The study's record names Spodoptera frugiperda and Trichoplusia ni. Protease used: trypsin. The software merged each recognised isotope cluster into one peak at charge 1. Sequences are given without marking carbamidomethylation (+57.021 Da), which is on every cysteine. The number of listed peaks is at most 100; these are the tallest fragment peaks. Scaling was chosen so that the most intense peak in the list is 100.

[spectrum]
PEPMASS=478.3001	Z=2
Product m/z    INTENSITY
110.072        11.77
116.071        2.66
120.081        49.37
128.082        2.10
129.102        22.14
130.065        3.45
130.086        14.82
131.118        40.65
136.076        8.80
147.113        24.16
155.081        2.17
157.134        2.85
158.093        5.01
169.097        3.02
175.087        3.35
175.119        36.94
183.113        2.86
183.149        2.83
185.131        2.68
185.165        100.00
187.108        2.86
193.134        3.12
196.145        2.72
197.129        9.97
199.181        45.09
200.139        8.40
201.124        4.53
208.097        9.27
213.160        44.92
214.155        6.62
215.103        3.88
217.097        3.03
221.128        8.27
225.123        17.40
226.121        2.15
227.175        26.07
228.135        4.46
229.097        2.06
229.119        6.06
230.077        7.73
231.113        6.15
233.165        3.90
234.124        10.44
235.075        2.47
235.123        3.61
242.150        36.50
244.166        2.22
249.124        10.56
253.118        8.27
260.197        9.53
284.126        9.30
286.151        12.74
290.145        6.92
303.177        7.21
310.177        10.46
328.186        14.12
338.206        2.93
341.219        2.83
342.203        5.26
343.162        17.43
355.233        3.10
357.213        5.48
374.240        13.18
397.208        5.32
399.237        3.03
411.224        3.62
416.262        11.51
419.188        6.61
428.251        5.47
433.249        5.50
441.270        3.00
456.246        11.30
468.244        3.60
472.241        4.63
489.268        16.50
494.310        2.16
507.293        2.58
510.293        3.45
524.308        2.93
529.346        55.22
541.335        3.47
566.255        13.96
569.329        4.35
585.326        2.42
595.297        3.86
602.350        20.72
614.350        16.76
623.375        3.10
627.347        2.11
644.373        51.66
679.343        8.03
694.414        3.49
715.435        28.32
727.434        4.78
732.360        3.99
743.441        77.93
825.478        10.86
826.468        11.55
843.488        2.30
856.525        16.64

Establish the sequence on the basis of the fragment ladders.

Since the precursor at m/z 478.3001 has charge 2+, its neutral mass is 954.586 Da.

y series, read from the C-terminus, beginning at water plus a proton (19.018):
y1 175.119: +156.101 = R
y2 303.177: +128.058 = Q
y3 416.262: +113.085 = L/I
y4 529.346: +113.084 = L/I
y5 644.373: +115.027 = D
y6 743.441: +99.068 = V
y7 856.525: +113.084 = L/I
Last y -> MH+ (whole peptide): 99.07 = V

Calculated mass 954.586 Da; matched peptide VLVDLIQR. Caveat: nothing in these steps tells L from I.

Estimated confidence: very strong
Fragment ions:
| m/z | ion |
|---|---|
| 175.119 | y1 |
| 303.177 | y2 |
| 416.262 | y3 |
| 529.346 | y4 |
| 644.373 | y5 |
| 743.441 | y6 |
| 856.525 | y7 |
| 213.160 | b2 |
| 158.093 | y1-NH3 |
| 286.151 | y2-NH3 |
| 399.237 | y3-NH3 |
| 627.347 | y5-NH3 |
| 185.165 | a2 |
| 328.186 | LVD internal |
| 342.203 | DLI internal |
| 355.233 | LIQ internal |
| 441.270 | LVDL internal |